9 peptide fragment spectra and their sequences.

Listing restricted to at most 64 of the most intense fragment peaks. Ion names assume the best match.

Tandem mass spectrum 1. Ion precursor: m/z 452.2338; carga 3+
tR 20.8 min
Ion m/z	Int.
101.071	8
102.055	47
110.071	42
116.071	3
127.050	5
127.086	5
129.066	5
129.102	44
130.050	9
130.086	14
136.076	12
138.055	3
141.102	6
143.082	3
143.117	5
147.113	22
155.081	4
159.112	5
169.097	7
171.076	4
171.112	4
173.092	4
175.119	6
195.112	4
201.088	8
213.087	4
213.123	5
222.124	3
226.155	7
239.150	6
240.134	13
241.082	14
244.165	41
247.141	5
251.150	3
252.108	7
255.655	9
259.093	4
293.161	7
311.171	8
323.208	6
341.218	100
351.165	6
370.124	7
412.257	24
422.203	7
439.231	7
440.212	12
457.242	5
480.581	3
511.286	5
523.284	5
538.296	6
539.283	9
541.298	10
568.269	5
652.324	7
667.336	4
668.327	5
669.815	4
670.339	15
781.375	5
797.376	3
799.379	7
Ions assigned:
101.071  a1+
102.055  imm(E)
129.102  y1-H2O+
130.086  y1-NH3+
141.102  AP-CO internal
147.113  y1+
169.097  AP internal
171.112  y3++
173.092  AE-CO internal
195.112  PP internal
201.088  AE internal
226.155  y2-H2O+
239.150  b2-H2O+
240.134  b2-NH3+
241.082  EE-H2O internal
244.165  y2+
259.093  EE internal
311.171  b3-NH3+
323.208  y3-H2O+
341.218  y3+
412.257  y4+
439.231  b4-H2O+
440.212  b4-NH3+
457.242  b4+
523.284  y5-H2O+
538.296  b5-H2O+
539.283  b5-NH3+
541.298  y5+
652.324  y6-H2O+
667.336  b6-H2O+
668.327  b6-NH3+
670.339  y6+
781.375  y7-H2O+
797.376  b7-NH3+
799.379  y7+
Top candidate: QKAEVEEEAPPK [confident, 99%]
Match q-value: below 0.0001 | Stretches of unproven order: Q1-E4

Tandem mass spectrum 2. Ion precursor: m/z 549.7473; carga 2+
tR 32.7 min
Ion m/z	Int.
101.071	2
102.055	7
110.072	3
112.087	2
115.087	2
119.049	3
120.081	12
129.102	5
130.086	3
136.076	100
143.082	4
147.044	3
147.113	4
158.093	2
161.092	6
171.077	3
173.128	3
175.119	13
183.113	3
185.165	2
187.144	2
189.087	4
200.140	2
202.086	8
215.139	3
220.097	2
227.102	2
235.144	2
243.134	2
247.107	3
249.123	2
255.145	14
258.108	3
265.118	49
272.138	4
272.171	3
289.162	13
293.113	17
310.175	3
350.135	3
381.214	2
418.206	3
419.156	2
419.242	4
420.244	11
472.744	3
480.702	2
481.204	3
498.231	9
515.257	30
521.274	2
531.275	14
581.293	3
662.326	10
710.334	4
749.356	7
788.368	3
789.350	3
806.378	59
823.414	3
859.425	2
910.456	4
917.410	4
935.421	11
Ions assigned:
102.055  imm(E)
112.087  imm(R-NH3)
120.081  imm(F)
136.076  imm(Y)
158.093  y1-NH3+
175.119  y1+
227.102  PE internal
265.118  a2+
272.138  y2-NH3+
289.162  y2+
293.113  b2+
350.135  b3+
418.206  y3+
419.156  b4-H2O+
498.231  y4-NH3+
515.257  y4+
662.326  y5+
749.356  y6+
788.368  y7-H2O+
789.350  y7-NH3+
806.378  y7+
917.410  y8-H2O+
935.421  y8+
Top candidate: YEGSFPENR [confident, 99%]
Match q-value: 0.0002 | Stretches of unproven order: none

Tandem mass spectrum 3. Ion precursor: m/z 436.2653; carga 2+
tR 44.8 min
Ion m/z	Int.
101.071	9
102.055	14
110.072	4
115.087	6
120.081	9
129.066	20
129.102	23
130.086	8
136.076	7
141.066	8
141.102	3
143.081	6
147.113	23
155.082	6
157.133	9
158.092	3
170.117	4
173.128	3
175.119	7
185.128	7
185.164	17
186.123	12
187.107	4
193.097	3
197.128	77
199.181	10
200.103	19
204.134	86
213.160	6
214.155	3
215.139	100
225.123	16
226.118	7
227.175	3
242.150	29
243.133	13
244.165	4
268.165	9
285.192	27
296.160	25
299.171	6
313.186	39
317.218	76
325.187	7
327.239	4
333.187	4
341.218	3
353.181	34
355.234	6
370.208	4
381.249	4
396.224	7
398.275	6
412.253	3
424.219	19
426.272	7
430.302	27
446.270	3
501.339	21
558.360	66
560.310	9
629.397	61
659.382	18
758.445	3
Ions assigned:
101.071  AG-CO internal
102.055  a1+
129.066  AG internal
129.102  y1-H2O+
130.086  y1-NH3+
147.113  y1+
157.133  LA-CO internal
185.128  LA internal
186.123  y2-H2O+
187.107  y2-NH3+
199.181  II-CO internal
200.103  AGA internal
204.134  y2+
215.139  a2+
225.123  b2-H2O+
227.175  II internal
242.150  LAG internal
243.133  b2+
296.160  b3-H2O+
313.186  LAGA internal
317.218  y3+
353.181  b4-H2O+
355.234  GAII internal
424.219  b5-H2O+
430.302  y4+
501.339  y5+
558.360  y6+
629.397  y7+
Top candidate: ELAGAIIGK [confident, 99%]
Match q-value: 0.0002 | Stretches of unproven order: E1-L2

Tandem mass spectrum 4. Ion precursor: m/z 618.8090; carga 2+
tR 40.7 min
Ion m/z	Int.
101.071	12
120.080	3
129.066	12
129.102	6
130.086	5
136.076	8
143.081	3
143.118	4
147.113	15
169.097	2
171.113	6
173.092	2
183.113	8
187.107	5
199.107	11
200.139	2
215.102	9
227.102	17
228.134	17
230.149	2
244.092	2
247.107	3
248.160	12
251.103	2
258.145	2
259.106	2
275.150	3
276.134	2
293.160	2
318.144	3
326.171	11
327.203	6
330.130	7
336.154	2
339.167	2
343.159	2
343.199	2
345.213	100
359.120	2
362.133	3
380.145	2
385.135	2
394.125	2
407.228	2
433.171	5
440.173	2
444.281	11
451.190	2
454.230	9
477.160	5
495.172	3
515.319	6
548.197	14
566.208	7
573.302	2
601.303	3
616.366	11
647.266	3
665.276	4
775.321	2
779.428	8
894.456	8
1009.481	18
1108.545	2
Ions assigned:
101.071  a2+
129.066  b2+
129.102  y1-H2O+
130.086  y1-NH3+
136.076  imm(Y)
143.118  AV-CO internal
147.113  y1+
171.113  AV internal
173.092  TA internal
187.107  VD-CO internal
199.107  PT internal
200.139  a3+
215.102  VD internal
228.134  b3+
230.149  y2-H2O+
248.160  y2+
318.144  YTA-H2O internal
327.203  y3-H2O+
330.130  VDD internal
336.154  YTA internal
343.159  b4+
345.213  y3+
362.133  DYT-H2O internal
380.145  DYT internal
394.125  DDY internal
440.173  b5-H2O+
444.281  y4+
495.172  DDYT internal
515.319  y5+
616.366  y6+
775.321  b8-H2O+
779.428  y7+
894.456  y8+
1009.481  y9+
1108.545  y10+
Top candidate: GAVDDYTAVPTK [confident, 99%]
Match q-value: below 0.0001 | Stretches of unproven order: G1-A2

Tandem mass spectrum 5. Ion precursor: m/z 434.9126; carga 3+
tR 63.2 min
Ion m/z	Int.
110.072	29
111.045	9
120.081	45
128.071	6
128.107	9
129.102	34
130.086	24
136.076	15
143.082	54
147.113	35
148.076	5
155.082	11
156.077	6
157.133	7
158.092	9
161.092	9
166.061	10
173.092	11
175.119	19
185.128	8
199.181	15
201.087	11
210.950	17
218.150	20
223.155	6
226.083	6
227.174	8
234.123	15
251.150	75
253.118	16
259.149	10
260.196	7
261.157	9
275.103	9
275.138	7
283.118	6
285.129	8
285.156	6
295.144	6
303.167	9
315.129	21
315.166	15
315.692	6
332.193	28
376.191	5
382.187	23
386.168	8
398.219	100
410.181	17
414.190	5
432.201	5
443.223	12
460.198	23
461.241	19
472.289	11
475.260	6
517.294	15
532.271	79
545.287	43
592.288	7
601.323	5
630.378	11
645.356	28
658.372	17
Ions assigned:
110.072  imm(H)
120.081  imm(F)
129.102  y1-H2O+
130.086  y1-NH3+
147.113  y1+
157.133  LA-CO internal
173.092  AE-CO internal
185.128  LA internal
199.181  IL-CO internal
201.087  AE internal
218.150  y2+
223.155  a2+
227.174  IL internal
251.150  b2+
261.157  FI internal
295.144  FF internal
315.129  AEN internal
315.166  y3-NH3+
332.193  y3+
386.168  AENA internal
398.219  b3+
432.201  HFF internal
443.223  y4-H2O+
517.294  a4+
532.271  y5+
545.287  b4+
630.378  a5+
645.356  y6+
658.372  b5+
Top candidate: LHFFILAENAK [confident, 99%]
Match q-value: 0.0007 | Stretches of unproven order: L1-H2, A7-E8

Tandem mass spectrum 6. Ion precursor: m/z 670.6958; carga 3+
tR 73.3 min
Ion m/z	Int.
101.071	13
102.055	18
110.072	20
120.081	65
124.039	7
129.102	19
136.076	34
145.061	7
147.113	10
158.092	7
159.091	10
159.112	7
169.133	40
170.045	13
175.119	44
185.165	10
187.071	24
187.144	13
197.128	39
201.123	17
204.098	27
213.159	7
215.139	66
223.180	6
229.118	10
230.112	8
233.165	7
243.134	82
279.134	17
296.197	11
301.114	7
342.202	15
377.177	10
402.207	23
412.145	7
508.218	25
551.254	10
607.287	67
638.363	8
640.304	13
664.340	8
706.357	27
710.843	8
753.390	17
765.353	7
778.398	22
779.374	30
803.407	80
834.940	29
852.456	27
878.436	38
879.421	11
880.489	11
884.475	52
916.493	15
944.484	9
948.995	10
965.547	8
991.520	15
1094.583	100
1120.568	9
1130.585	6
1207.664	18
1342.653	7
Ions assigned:
102.055  imm(E)
158.092  y1-NH3+
169.133  PV-CO internal
175.119  y1+
185.165  VL-CO internal
197.128  PV internal
201.123  EV-CO internal
213.159  VL internal
215.139  a2+
229.118  EV internal
243.134  b2+
296.197  PVV internal
342.202  b3+
377.177  y3+
402.207  y7++
508.218  y4+
607.287  y5+
706.357  y6+
778.398  y14++
803.407  y7+
834.940  y15++
852.456  b16-NH3++
880.489  b8+
884.475  y16++
916.493  y8+
948.995  y17++
1094.583  b10+
1130.585  y10+
1207.664  b11+
Top candidate: LEVLGRPDVDIPVVMSDR [confident, 99%]
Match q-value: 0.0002 | Stretches of unproven order: G5-D8, V9-D10, S16-D17

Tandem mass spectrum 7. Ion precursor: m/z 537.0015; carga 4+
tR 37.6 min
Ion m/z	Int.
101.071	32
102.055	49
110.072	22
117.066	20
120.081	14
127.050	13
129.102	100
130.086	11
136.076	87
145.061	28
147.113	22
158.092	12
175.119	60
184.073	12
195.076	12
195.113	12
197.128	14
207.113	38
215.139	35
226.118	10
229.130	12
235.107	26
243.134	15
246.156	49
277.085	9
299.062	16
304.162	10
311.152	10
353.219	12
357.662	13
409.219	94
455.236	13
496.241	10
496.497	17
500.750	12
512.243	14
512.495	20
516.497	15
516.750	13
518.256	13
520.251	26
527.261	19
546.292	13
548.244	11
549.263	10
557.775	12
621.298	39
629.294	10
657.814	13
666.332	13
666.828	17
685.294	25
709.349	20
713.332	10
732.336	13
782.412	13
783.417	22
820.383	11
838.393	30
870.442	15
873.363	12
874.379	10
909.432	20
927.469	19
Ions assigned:
101.071  imm(Q)
102.055  a1+
136.076  imm(Y)
158.092  y1-NH3+
175.119  y1+
215.139  a2+
229.130  y2-NH3+
243.134  b2+
246.156  y2+
353.219  b3-H2O+
409.219  y3+
520.251  y4-H2O+
557.775  b9-H2O++
621.298  y5-CH4SO+
629.294  b5-H2O+
657.814  b11-H2O++
666.828  b11++
685.294  y5+
873.363  b7-H2O+
Top candidate: ELKM(ox)EEDKLEAQM(ox)EYAR [probable, 90%]
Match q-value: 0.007 | Stretches of unproven order: E1-L2, K3-A11, M13-E14

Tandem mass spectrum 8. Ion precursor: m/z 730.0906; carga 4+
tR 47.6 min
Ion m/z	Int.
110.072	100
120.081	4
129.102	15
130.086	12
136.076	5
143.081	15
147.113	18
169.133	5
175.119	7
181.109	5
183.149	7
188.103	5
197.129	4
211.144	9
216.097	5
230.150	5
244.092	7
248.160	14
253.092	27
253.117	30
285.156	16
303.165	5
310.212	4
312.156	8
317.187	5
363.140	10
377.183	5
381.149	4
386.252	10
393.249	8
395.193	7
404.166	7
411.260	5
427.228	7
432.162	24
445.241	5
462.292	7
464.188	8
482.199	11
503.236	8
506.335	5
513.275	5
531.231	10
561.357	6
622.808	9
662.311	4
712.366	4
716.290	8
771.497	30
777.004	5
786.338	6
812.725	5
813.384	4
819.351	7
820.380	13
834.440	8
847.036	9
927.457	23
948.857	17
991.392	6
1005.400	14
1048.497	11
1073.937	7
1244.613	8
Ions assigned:
110.072  imm(H)
129.102  y1-H2O+
130.086  y1-NH3+
147.113  y1+
183.149  PL-CO internal
211.144  PL internal
216.097  DQ-CO internal
230.150  y2-H2O+
244.092  DQ internal
248.160  y2+
253.092  b2+
310.212  PLV internal
363.140  b3-H2O+
381.149  b3+
386.252  y7++
411.260  PLVT internal
462.292  y4+
464.188  b4-H2O+
482.199  b4+
561.357  y5+
716.290  b18+++
771.497  y7+
786.338  b20+++
812.725  y21+++
819.351  b21+++
948.857  b16++
1005.400  b17++
1073.937  b18++
Top candidate: HDQTPQDDDEDREEGELHPLVTITK [probable, 90%]
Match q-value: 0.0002 | Stretches of unproven order: H1-D2, P5-E16, P19-L20, T22-I23

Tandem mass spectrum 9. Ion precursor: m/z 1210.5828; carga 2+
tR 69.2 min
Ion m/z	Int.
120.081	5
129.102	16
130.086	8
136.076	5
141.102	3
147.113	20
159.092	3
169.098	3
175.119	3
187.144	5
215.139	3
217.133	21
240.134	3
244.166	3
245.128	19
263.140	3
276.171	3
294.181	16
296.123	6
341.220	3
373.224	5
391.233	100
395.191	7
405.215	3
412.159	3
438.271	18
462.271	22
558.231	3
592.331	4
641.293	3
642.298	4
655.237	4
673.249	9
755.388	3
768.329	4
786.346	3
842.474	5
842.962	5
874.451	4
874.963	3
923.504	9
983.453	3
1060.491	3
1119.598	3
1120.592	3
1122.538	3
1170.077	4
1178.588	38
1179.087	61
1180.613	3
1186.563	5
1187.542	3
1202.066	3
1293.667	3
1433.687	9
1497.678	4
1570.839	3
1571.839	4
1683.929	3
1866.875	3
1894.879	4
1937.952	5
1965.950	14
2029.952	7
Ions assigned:
120.081  imm(F)
129.102  y1-H2O+
130.086  y1-NH3+
141.102  AP-CO internal
147.113  y1+
169.098  AP internal
217.133  PF-CO internal
245.128  PF internal
276.171  y2-H2O+
294.181  y2+
373.224  y3-H2O+
391.233  y3+
412.159  b7-H2O+
462.271  y4+
558.231  b8+
642.298  b14++
655.237  b9-H2O+
673.249  b9+
768.329  b10-H2O+
786.346  b10+
874.451  y15++
923.504  y8+
1119.598  y10-H2O+
1120.592  y10-H2O+ isotope
1178.588  p-CH4SO++
1179.087  p-CH4SO++ isotope
1202.066  p-NH3++
1433.687  b16-CH4SO+
1497.678  b16+
1570.839  y14-CH4SO+
1571.839  y14-CH4SO+ isotope
1683.929  y15-CH4SO+
1965.950  b21-CH4SO+
2029.952  b21+
Top candidate: GGGGGGSQDLPM(ox)RPVDFSNLAPFK [probable, 90%]
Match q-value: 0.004 | Stretches of unproven order: G1-Q8, P11-P14, V15-D16, F17-L20

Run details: The sample was sourced from Drosophila melanogaster. The digest was prepared with trypsin. Spectra were recorded on Q Exactive using HCD fragmentation.